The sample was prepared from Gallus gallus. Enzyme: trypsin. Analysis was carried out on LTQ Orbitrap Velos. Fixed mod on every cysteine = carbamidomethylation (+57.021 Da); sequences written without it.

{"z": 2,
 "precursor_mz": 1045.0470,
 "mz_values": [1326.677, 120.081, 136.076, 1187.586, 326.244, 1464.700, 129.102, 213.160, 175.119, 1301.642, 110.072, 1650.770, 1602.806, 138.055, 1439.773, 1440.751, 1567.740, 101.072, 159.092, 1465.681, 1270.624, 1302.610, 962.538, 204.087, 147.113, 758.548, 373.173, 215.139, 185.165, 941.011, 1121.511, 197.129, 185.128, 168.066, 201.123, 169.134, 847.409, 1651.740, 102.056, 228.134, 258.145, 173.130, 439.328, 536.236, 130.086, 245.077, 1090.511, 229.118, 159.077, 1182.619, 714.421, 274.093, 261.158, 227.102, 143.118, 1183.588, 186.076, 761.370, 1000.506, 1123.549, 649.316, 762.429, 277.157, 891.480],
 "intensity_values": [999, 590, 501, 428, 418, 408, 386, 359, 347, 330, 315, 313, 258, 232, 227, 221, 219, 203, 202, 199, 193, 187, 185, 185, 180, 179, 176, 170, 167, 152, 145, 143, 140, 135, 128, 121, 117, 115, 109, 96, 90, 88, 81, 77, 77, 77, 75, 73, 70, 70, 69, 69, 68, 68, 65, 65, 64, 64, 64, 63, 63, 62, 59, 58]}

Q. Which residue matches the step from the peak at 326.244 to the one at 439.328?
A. Subtraction gives 113.084, which matches the residue mass of leucine or isoleucine (L/I) (113.084).

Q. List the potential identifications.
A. {"LVLLWYNPVTEEDTQLR": "99%"}

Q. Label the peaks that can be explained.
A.
ion	m/z
y1	175.119
y6	761.370
y10	1187.586
y11	1301.642
y12	1464.700
y13	1650.770
b2	213.160
b3	326.244
b4	439.328
b12-H2O	1439.773
b12-NH3	1440.751
a2	185.165
immonium Q	101.072
immonium E	102.056
immonium Y	136.076
immonium W	159.092

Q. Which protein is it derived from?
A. Non-SMC condensin I complex subunit G (NCAPG, A0A1D5PE93), residues 739 to 755.

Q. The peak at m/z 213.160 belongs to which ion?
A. mz=213.160; ion=b2; description=the first 2 residues (LV), charge 1+

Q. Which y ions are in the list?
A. y1, y6, y10, y11, y12 and y13.

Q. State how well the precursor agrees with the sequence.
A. The theoretical value, m/z 1045.0519, yields a relative error of -4.6 ppm.